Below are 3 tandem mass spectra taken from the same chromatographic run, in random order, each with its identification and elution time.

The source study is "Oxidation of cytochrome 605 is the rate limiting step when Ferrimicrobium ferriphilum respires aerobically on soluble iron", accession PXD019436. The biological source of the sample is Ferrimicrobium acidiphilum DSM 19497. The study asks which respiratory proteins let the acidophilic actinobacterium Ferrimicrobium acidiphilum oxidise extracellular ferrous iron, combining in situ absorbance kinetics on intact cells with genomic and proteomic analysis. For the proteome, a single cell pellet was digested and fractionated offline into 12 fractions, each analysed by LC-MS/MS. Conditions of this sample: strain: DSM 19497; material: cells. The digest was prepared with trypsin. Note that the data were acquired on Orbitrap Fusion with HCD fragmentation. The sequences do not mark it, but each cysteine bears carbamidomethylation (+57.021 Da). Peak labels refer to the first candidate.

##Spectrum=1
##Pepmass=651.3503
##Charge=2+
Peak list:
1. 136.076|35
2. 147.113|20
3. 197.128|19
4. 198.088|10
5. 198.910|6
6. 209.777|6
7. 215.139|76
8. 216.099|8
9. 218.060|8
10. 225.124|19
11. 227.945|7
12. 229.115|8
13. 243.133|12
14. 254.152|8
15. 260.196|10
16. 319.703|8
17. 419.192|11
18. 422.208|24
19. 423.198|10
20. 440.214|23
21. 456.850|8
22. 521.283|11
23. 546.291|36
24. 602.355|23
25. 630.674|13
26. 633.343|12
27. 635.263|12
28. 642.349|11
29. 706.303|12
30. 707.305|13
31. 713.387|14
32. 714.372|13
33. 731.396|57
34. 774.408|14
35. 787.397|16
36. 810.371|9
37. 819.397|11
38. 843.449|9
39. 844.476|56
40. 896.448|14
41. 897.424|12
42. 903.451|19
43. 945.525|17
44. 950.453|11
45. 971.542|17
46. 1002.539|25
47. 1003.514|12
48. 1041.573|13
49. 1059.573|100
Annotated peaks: 1059.573 is y10 | 215.139 is a2 | 731.396 is y6 | 844.476 is y7 | 1002.539 is y9 | 440.214 is b5-H2O | 602.355 is y5 | 147.113 is y1 | 225.124 is b2-H2O | 945.525 is y8 | 713.387 is y6-H2O | 714.372 is y6-NH3 | 1041.573 is y10-H2O | 243.133 is b2 | 642.349 is precursor-H2O^2 | 521.283 is y10-H2O^2 | 198.088 is internal GGT-H2O | 260.196 is y2 | 216.099 is internal GGT
ID: ELGGTLQ[+0.9840]NDILK
Reliability: probable, 90%
Alternative assignments: ELGGTLQN[+0.9840]DILK, unlikely, 10%
Same sequence; the site is what is uncertain.
tR = 34.1 min

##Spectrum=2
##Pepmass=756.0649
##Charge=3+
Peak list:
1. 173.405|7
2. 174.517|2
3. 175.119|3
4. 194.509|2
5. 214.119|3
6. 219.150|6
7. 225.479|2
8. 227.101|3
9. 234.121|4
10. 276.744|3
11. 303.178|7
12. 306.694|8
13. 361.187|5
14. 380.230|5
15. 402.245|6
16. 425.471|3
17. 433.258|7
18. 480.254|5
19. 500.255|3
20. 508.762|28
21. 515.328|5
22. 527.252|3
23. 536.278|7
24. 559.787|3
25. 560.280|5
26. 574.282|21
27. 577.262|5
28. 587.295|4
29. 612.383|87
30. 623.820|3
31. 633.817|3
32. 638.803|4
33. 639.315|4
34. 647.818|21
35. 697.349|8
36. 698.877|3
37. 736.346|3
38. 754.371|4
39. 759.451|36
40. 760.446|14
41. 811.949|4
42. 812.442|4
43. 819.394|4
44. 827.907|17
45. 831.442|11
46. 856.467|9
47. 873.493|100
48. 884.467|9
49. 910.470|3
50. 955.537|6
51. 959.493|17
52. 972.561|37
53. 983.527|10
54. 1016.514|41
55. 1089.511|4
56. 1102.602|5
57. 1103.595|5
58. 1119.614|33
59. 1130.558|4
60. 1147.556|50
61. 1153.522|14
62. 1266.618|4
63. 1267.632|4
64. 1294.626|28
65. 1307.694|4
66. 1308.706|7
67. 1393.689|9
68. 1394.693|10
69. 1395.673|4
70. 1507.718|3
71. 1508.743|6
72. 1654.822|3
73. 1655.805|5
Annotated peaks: 873.493 is y7 | 612.383 is y5 | 1147.556 is b10 | 1016.514 is b9 | 972.561 is y8 | 759.451 is y6 | 1294.626 is b11 | 508.762 is b9^2 | 574.282 is b10^2 | 647.818 is b11^2 | 827.907 is b14^2 | 959.493 is b8 | 831.442 is b7 | 1394.693 is b12 isotope | 856.467 is y7-NH3 | 1393.689 is b12 | 306.694 is y5^2 | 697.349 is b12^2 | 303.178 is y2 | 433.258 is b3 | 1308.706 is y11 isotope | 955.537 is y8-NH3 | 402.245 is y3 | 515.328 is y4 | 380.230 is y6^2 | 1103.595 is y9-NH3 isotope | 361.187 is internal FVN | 1102.602 is y9-NH3 | 480.254 is b8^2 | 1307.694 is y11 | 638.803 is b11-H2O^2 | 754.371 is b13^2 | 819.394 is b14-NH3^2 | 1654.822 is b14 | 1507.718 is b13 | 227.101 is internal PE | 214.119 is internal VN | 500.255 is b9-NH3^2 | 175.119 is y1
ID: YLRPETAQGMFVNFPLVQR
Reliability: confident, 99%
tR = 39.2 min

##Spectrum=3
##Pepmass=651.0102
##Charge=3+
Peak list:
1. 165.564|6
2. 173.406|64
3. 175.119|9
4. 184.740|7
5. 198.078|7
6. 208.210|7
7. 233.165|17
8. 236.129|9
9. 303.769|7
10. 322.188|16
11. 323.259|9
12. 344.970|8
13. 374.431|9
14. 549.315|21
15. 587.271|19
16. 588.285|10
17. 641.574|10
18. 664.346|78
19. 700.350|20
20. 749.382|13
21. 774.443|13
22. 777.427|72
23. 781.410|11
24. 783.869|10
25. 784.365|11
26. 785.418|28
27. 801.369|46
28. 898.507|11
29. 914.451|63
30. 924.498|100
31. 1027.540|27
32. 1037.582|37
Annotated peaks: 924.498 is y7 | 664.346 is y5 | 777.427 is y6 | 914.451 is b8 | 801.369 is b7 | 1037.582 is y8 | 1027.540 is b9 | 549.315 is y4 | 587.271 is b5 | 322.188 is y2 | 175.119 is y1
ID: DVKDQ[+0.9840]DVLLFIDNIFR
Reliability: probable, 90%
tR = 69.5 min